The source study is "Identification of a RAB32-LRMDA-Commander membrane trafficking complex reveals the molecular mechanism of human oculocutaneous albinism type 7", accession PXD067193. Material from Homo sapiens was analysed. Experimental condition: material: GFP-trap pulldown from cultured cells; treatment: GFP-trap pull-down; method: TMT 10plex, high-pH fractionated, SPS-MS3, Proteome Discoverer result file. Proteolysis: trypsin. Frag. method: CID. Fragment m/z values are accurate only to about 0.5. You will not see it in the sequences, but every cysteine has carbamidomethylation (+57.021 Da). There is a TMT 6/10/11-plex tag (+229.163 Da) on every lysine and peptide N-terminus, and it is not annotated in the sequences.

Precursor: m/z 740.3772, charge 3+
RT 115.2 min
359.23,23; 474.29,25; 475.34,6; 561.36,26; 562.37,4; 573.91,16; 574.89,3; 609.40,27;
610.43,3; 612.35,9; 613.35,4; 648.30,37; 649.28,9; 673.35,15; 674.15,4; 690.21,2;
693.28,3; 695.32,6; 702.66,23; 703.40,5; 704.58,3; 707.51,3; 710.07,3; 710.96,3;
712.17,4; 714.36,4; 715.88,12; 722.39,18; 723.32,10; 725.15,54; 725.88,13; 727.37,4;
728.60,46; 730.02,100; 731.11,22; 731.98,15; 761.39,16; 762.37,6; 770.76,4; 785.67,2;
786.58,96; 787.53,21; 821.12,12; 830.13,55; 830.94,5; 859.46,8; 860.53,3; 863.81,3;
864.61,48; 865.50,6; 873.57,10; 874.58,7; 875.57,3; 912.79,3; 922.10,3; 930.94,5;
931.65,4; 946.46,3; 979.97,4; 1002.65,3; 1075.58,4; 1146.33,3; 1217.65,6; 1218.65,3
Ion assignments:
| m/z | ion |
|---|---|
| 359.23 | y3+ +PSR |
| 474.29 | y4+ +D |
| 561.36 | y5+ +S |
| 648.30 | y6+ +S |
| 761.39 | y7+ +L |
| 1002.65 | y9+ +QI |
| 859.46 | b6+ |
| 946.46 | b7+ +S |
| 1075.58 | b8+ +Q(deam) |
| 573.91 | b9++ +A |
| 1217.65 | b10+ +A |
| 609.40 | b10++ |
| 673.35 | b11++ +Q |
| 730.02 | b12++ +I |
| 786.58 | b13++ +L |
| 830.13 | b14++ +S |
| 873.57 | b15++ +S |
| 930.94 | b16++ +D |
| 728.60 | y14-H2O++ |
| 821.12 | b14-H2O++ |
| 864.61 | b15-H2O++ |
| 475.34 | y4+ isotope |
| 562.37 | y5+ isotope |
| 649.28 | y6+ isotope |
| 762.37 | y7+ isotope |
| 860.53 | b6+ isotope |
| 1218.65 | b10+ isotope |
Candidate sequences:
1) AMQADISQ(deam)AAQILSSDPSR, 90%
Mods: deamidation on Q8; Monoisotopic mass: 2218.1103 Da; Precursor error: -0.2 ppm; Share of listed intensity explained: 67%; From protein: Lamina-associated polypeptide 2, isoform alpha (TMPO, P42166); Taxon: Homo sapiens; Neutral mass: 2218.110 Da